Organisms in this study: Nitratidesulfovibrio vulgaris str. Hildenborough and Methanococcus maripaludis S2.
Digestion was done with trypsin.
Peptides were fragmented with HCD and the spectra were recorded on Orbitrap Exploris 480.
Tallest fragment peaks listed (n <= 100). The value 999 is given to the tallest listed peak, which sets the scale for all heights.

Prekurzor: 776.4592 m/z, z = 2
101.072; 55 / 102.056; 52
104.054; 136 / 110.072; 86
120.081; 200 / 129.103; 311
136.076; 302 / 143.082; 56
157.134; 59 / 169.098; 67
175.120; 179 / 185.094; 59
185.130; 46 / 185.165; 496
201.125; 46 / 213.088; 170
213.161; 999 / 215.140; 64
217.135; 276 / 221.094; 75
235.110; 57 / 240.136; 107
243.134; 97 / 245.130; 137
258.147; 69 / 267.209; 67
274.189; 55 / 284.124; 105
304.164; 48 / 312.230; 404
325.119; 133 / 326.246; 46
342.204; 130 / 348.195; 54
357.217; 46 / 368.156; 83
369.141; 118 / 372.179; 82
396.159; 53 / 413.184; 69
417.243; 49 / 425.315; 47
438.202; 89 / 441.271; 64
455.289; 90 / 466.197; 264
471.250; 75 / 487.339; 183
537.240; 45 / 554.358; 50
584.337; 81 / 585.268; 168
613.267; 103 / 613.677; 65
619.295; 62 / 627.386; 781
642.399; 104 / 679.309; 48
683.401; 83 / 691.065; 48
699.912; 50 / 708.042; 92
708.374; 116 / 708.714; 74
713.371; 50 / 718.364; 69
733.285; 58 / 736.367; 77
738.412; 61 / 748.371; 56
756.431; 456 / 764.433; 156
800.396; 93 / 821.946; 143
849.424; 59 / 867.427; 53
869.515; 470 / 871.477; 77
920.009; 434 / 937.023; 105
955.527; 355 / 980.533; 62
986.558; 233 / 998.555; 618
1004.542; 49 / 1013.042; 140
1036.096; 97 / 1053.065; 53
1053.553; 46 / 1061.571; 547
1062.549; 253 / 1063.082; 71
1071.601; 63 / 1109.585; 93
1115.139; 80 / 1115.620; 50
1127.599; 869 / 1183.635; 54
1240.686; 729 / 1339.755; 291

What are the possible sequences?
1. VLVLEELEPLLER - 99%

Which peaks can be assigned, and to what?
175.120: y1, 304.164: y2, 627.386: y5, 756.431: y6, 869.515: y7, 998.555: y8, 1127.599: y9, 1240.686: y10, 1339.755: y11, 213.161: b2, 312.230: b3, 425.315: b4, 554.358: b5, 683.401: b6, 738.412: y6-18, 1109.585: y9-18, 185.165: a2, 215.140: int LE-28, 243.134: int LE, 326.246: int LVL, 342.204: int VLE, 372.179: int LEE, 455.289: int LVLE, 471.250: int VLEE, 102.056: imm. E

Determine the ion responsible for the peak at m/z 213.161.
m/z 213.161 represents b2, namely the first 2 residues (VL), charge 1+.

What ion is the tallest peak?
The peak at m/z 213.161 is b2: the first 2 residues (VL), charge 1+.